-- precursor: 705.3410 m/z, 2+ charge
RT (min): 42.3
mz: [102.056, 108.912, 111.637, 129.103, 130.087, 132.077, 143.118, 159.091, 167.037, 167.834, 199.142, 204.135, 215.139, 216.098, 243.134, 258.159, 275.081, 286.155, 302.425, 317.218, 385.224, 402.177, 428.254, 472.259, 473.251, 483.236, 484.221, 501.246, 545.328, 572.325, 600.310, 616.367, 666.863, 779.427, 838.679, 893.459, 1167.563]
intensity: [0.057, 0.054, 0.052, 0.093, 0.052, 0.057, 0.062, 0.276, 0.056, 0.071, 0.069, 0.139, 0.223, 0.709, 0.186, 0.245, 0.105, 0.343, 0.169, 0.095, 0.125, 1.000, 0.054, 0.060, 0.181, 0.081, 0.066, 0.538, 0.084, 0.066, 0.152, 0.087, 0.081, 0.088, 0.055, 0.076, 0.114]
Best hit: LENC(cam)NYAVELGK, strong, 95% or IENC(cam)NYAVELGK, very weak, 5%
The I/L forms fit the peaks equally well.
PTMs: carbamidomethylation on C4
Mass error: +1.3 ppm
Share of listed intensity explained: 21%
Observed mass: 1408.667 Da
Stretches of unproven order: L1-E2, N3-C4, V8-E9, G11-K12
Fragment annotation (top candidate): 102.056 -> immonium E, 129.103 -> y1-H2O, 130.087 -> y1-NH3, 204.135 -> y2, 215.139 -> a2, 243.134 -> b2, 317.218 -> y3, 428.254 -> y4-H2O, 545.328 -> y5, 616.367 -> y6, 779.427 -> y7, 893.459 -> y8

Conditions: The sample originates from Homo sapiens. The sample: material: synovial fluid; clinical group: knee osteoarthritis. Enzyme: trypsin. Measured on Q Exactive HF-X (HCD).